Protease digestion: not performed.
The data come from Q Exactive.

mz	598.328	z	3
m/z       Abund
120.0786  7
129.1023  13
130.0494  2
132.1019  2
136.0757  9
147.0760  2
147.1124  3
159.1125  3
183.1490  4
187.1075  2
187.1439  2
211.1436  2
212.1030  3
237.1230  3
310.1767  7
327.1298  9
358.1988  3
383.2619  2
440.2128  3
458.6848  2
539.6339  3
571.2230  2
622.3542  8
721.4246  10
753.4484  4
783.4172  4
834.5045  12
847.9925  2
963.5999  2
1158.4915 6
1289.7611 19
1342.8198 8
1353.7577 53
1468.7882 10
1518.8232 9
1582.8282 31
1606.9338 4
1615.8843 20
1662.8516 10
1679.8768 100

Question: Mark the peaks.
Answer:
- 120.0786: Imm-F
- 129.1023: y1-18
- 136.0757: Imm-Y
- 147.0760: y2-17(2+)
- 147.1124: y1
- 183.1490: a2
- 211.1436: b2
- 212.1030: internal-PN
- 310.1767: y2
- 327.1298: internal-PND
- 440.2128: b4
- 622.3542: y5
- 721.4246: y6
- 834.5045: y7
- 1289.7611: y11-64
- 1353.7577: y11
- 1468.7882: y12
- 1518.8232: y13-64
- 1582.8282: y13
- 1615.8843: y14-64
- 1662.8516: y14-17
- 1679.8768: y14

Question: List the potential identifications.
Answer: LPNDPM[Oxidation]FKLVAQLYK - almost certain

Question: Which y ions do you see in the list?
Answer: y1, y2, y5, y6, y7, y11, y12, y13 and y14.

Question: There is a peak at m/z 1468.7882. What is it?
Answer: The ion y12 gives the peak at m/z 1468.7882; it corresponds to the last 12 residues (DPMFKLVAQLYK), charge 1+.